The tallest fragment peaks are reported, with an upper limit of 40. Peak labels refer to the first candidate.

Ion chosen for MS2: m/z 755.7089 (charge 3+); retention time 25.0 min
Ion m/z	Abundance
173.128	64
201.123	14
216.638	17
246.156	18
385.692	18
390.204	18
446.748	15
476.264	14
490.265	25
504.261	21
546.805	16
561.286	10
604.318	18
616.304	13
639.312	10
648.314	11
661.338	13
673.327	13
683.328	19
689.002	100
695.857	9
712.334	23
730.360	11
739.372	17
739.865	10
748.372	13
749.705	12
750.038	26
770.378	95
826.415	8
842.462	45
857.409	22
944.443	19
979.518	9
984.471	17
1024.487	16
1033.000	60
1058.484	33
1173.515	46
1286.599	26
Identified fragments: y20³⁺ 689.002, y8 770.378, a2 173.128, y20²⁺ 1033.000, y12 1173.515, b8 842.462, y11 1058.484, p-NH3³⁺ 750.038, y13 1286.599, b9²⁺ 490.265, y14²⁺ 712.334, y9 857.409, y10 944.443, b11²⁺ 604.318, y2 246.156, y8²⁺ 385.692, y19²⁺ 984.471, b14-H2O²⁺ 739.372, b10²⁺ 546.805, y20-NH3²⁺ 1024.487, b2 201.123, b14²⁺ 748.372, y6 616.304, y7 673.327, b12²⁺ 661.338, p-H2O³⁺ 749.705, b14-NH3²⁺ 739.865, b13-H2O²⁺ 695.857, b9 979.518
Interpretation: SLPPRGPHHLDNSSPGPGSEAR
How sure: 99%
Calculated mass: 2264.1046 Da
Error: +0.1 ppm
Share of listed intensity explained: 84%
Cleavages seen: 12 of 21
Protein match: Ataxin-2-like protein (Atxn2l, Q7TQH0)
Neutral mass: 2264.105 Da
Order not shown by the fragments: S1-L2, P4-H8, P17-E20, A21-R22

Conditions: Sample source (organism): Mus musculus. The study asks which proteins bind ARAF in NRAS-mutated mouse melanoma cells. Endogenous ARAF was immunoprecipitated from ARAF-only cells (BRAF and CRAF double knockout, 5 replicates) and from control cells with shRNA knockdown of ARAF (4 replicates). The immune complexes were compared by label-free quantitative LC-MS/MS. Recorded for this sample: strain: NRAS-mutated mouse melanoma cells; material: cultured melanoma cells; medium: HAM F-12 with 10% fetal bovine serum; extract: anti-ARAF immunoprecipitation, on-bead tryptic digest. Proteins were digested with trypsin. Acquired on Q Exactive HF-X with HCD.